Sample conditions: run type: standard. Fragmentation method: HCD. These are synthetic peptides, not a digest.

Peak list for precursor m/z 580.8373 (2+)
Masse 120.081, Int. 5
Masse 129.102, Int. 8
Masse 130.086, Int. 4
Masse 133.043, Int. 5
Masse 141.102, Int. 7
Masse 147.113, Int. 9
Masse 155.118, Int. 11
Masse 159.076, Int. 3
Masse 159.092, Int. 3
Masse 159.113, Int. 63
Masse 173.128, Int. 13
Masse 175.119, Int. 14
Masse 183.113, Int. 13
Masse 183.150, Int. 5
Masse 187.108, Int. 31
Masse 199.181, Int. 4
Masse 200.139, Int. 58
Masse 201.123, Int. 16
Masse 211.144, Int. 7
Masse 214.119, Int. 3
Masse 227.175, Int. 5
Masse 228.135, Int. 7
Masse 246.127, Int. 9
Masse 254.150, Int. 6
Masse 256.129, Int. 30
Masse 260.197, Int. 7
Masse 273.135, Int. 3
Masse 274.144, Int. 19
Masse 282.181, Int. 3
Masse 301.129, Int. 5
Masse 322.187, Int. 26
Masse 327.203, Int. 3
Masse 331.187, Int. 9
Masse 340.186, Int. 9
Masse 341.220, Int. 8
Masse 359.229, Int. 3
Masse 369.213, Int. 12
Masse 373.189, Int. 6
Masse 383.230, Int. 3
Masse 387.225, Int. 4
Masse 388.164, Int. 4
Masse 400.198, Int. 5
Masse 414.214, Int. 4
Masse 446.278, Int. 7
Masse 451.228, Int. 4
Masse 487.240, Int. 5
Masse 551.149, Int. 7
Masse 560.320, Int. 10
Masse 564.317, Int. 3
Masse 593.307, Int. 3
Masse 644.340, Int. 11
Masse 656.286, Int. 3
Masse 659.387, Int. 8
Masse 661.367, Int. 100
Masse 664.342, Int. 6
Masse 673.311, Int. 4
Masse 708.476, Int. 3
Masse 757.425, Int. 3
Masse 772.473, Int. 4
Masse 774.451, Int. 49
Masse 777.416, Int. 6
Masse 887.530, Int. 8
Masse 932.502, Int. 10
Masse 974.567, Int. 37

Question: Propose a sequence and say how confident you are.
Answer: SVSLLPLEFR (confidence 0.99)

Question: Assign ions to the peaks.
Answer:
m/z 120.081: imm(F)
m/z 159.113: a2
m/z 173.128: int(SL-CO)
m/z 175.119: y1
m/z 183.113: int(SL-H2O)
m/z 183.150: int(LP-CO)
m/z 187.108: b2
m/z 199.181: int(LL-CO)
m/z 201.123: int(SL)
m/z 211.144: int(LP)
m/z 227.175: int(LL)
m/z 256.129: b3-H2O
m/z 322.187: y2
m/z 331.187: y5^2
m/z 340.186: int(PLE)
m/z 359.229: a4
m/z 369.213: b4-H2O
m/z 387.225: b4
m/z 451.228: y3
m/z 564.317: y4
m/z 644.340: y5-NH3
m/z 661.367: y5
m/z 757.425: y6-NH3
m/z 774.451: y6
m/z 887.530: y7
m/z 974.567: y8

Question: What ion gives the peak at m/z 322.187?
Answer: The peak at m/z 322.187 is y2: the last 2 residues (FR), charge 1+.

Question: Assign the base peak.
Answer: m/z 661.367 is assigned as y5, that is, the last 5 residues (PLEFR), charge 1+.

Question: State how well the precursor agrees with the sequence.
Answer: m/z (calc) = 580.8373; error = -0.1 ppm.

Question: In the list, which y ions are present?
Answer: y1, y2, y3, y4, y5, y6, y7 and y8.